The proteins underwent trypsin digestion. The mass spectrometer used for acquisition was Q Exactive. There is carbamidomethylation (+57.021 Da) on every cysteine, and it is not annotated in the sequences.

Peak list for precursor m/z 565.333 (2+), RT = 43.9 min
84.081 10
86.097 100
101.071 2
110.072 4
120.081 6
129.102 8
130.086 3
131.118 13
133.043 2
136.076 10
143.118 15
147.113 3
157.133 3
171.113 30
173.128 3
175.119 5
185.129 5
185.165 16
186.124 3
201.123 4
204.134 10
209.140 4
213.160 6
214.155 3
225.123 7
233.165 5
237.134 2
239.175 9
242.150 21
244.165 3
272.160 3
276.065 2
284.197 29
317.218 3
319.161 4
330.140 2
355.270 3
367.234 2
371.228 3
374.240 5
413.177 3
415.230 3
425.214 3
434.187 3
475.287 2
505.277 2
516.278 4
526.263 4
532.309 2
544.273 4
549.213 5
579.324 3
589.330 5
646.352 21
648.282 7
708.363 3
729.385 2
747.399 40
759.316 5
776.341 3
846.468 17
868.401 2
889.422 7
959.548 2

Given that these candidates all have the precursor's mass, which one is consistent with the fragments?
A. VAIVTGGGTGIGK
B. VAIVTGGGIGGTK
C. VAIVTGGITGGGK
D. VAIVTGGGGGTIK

A
A count of matched b and y ions gives 13 for A, 10 for B, 10 for C and 10 for D.

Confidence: 0.99
Assigned peaks: y1 +K = 147.11, y2 +G = 204.13, y3 +I = 317.22, y4 +G = 374.24, y5 +T = 475.29, y6 +G = 532.31, y7 +G = 589.33, y8 +G = 646.35, y9 +T = 747.40, y10 +V = 846.47, y11 +I = 959.55, b2 +VA = 171.11, b3 +I = 284.20, y1-18 = 129.10, y1-17 = 130.09, y2-18 = 186.12, y9-18 = 729.39, a2 = 143.12, internal AI-28 = 157.13, internal VT-28 = 173.13, internal AI = 185.13, internal IV-28 = 185.17, internal VT = 201.12, internal IV = 213.16, internal TGI = 272.16, internal IVTG = 371.23, immonium K-17 = 84.08, immonium L/I = 86.10